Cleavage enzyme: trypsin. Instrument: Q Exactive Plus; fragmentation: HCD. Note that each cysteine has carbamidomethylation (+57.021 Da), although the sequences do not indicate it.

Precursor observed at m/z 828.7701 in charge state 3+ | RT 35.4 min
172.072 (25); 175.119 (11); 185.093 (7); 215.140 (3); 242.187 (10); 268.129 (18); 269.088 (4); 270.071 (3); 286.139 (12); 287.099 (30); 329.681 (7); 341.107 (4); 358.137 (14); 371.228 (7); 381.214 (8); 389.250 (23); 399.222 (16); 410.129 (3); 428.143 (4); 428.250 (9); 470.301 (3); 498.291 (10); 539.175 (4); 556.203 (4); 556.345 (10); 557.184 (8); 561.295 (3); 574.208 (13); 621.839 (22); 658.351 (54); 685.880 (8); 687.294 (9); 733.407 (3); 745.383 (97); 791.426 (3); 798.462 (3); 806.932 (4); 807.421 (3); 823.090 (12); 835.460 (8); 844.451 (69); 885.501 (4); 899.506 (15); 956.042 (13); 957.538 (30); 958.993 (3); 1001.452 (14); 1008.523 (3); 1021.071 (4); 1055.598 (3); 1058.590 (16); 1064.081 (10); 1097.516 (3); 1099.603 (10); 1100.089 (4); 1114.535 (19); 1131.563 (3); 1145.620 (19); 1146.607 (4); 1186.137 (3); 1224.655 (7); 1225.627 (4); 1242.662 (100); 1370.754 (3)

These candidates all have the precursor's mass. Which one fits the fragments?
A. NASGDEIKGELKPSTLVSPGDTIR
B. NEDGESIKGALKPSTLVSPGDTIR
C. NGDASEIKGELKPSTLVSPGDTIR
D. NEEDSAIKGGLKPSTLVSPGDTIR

NGDASEIKGELKPSTLVSPGDTIR (C). b and y ions matched to peaks: 21 for A, 16 for B, 26 for C and 16 for D.

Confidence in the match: firm
Fragment assignments: 172.072 (b2) | 175.119 (y1) | 185.093 (int. PS) | 215.140 (int. TL) | 242.187 (int. IK) | 268.129 (int. PST-H2O) | 269.088 (b3-H2O) | 270.071 (b3-NH3) | 286.139 (int. PST) | 287.099 (b3) | 329.681 (y6²⁺) | 341.107 (b4-NH3) | 358.137 (b4) | 371.228 (int. EIK) | 389.250 (y3) | 399.222 (int. PSTL) | 428.143 (b5-NH3) | 428.250 (int. EIKG) | 498.291 (int. PSTLV) | 556.203 (b6-H2O) | 557.184 (b6-NH3) | 561.295 (y5) | 574.208 (b6) | 621.839 (y12²⁺) | 658.351 (y6) | 685.880 (y13²⁺) | 687.294 (b7) | 733.407 (y21³⁺) | 745.383 (y7) | 823.090 (parent-NH3³⁺) | 835.460 (y16²⁺) | 844.451 (y8) | 899.506 (y17²⁺) | 956.042 (y18²⁺) | 957.538 (y9) | 1001.452 (b10) | 1058.590 (y10) | 1064.081 (y20²⁺) | 1097.516 (b11-NH3) | 1099.603 (y21²⁺) | 1114.535 (b11) | 1145.620 (y11) | 1224.655 (y12-H2O) | 1242.662 (y12) | 1370.754 (y13)